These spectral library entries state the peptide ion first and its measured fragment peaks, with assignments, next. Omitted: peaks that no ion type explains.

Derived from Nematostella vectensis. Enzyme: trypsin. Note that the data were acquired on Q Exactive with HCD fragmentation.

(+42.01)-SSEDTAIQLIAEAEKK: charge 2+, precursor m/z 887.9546
129.102 36 y1-18
199.071 26 b2-18
217.081 28 b2
328.114 24 b3-18
332.108 28 internal-SED
475.289 23 y4
544.189 56 b5-18
562.199 44 b5
615.225 100 b6-18
633.232 42 b6
675.368 58 y6
746.316 32 b7
788.449 40 y7
901.530 39 y8
987.456 22 b9
1012.571 21 y9-17
1029.592 61 y9
1142.678 57 y10
1213.720 34 y11
Probability: 99%

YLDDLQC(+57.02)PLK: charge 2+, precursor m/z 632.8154
101.071 9 immonium Q
129.103 17 y1-18
130.086 7 y1-17
136.076 100 immonium Y
147.113 12 y1
242.149 6 internal-LQ
249.160 59 a2
260.197 5 y2
277.155 11 b2
357.250 17 y3
517.281 7 y4
758.420 8 y6
873.450 11 y7
988.475 34 y8
1101.564 5 y9
Probability: 99%

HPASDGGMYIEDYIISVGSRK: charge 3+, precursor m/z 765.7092
215.139 42 internal-IE-28
235.119 45 b2
243.134 24 internal-IE
358.162 13 internal-IED
447.268 36 y4
515.228 17 b10^2
546.341 20 y5
633.368 88 y6
746.452 100 y7
753.299 38 b8
759.703 18 precursor-18^3
831.863 14 b15^2
859.537 32 y8
898.347 16 b9-18
916.358 54 b9
995.494 13 y18^2
1022.604 16 y9
1079.524 15 y20^2
1137.629 27 y10
1255.499 15 b12-18
1266.674 26 y11
1273.510 32 b12
1436.570 20 b13
Probability: 99%